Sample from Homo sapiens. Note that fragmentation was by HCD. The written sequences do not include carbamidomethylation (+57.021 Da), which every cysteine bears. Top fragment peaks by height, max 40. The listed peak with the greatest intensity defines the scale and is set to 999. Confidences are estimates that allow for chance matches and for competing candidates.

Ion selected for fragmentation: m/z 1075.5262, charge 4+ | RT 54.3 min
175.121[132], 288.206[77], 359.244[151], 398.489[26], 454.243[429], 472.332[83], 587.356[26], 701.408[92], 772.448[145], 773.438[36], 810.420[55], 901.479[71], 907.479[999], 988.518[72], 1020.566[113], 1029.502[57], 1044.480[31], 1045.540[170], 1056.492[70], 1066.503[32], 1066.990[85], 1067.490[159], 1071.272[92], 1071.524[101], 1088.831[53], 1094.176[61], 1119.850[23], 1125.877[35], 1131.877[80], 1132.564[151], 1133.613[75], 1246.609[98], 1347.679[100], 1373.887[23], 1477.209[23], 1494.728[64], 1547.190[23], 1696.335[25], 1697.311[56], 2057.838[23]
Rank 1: HDNIVDYAQRLSETLPEQ[+0.9840]LCVFYFLNSGSEANDLALR [40%] / HDNIVDYAQRLSETLPEQLCVFYFLNSGSEANDLALR selected as M+1 [25%] / HDN[+0.9840]IVDYAQRLSETLPEQLCVFYFLNSGSEANDLALR [10%] / HDNIVDYAQ[+0.9840]RLSETLPEQLCVFYFLNSGSEANDLALR [10%]
Taxon: Homo sapiens
Neutral mass: 4298.076 Da
Labelled peaks under the best match: 175.121 [y1], 288.206 [y2], 359.244 [y3], 472.332 [y4], 587.356 [y5], 701.408 [y6], 772.448 [y7], 901.479 [y8], 988.518 [y9], 1029.502 [y18-H2O^2], 1045.540 [y10], 1056.492 [b9], 1071.272 [prec-NH3^4], 1071.524 [prec-NH3^4 M+1], 1132.564 [y11], 1246.609 [y12]